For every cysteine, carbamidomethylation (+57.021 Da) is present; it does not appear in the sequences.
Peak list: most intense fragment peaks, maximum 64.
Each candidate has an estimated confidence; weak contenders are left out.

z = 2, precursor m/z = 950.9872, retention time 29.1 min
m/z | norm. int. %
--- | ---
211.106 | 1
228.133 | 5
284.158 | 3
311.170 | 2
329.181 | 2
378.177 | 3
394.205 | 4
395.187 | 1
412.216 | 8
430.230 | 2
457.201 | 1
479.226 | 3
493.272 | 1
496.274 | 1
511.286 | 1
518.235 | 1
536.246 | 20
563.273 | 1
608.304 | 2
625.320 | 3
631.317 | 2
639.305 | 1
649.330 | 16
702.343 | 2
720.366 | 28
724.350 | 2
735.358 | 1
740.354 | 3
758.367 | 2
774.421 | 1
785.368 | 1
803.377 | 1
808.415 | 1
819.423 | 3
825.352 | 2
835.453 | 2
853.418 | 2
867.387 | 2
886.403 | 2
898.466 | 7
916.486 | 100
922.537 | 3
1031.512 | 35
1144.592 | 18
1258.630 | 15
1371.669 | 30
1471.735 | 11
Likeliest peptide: VQTTVNNLDPVALGTCAK (99%)
Modifications: only the fixed ones
Theoretical neutral mass: 1899.9724 Da
Error: -6.6 ppm
Explained intensity: 81%
Neutral mass: 1899.960 Da
Fragment ions: b2-NH3 (211.11) | b2 (228.13) | b3-H2O (311.17) | b3 (329.18) | y3 (378.18) | b4-H2O (412.22) | b4 (430.23) | internal NNLD (457.20) | y4 (479.23) | b5-H2O (511.29) | y5-H2O (518.24) | y5 (536.25) | b6-H2O (625.32) | y6-H2O (631.32) | y6 (649.33) | y7 (720.37) | b7-NH3 (740.35) | y8 (819.42) | y9-H2O (898.47) | y9 (916.49) | y10 (1031.51) | y11 (1144.59) | y12 (1258.63) | y14 (1471.74)

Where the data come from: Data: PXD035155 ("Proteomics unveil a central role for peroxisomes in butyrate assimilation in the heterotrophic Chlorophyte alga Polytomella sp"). Sample organism: Polytomella sp. SAG 198.80. The digest was prepared with trypsin. Acquisition instrument: Q Exactive HF.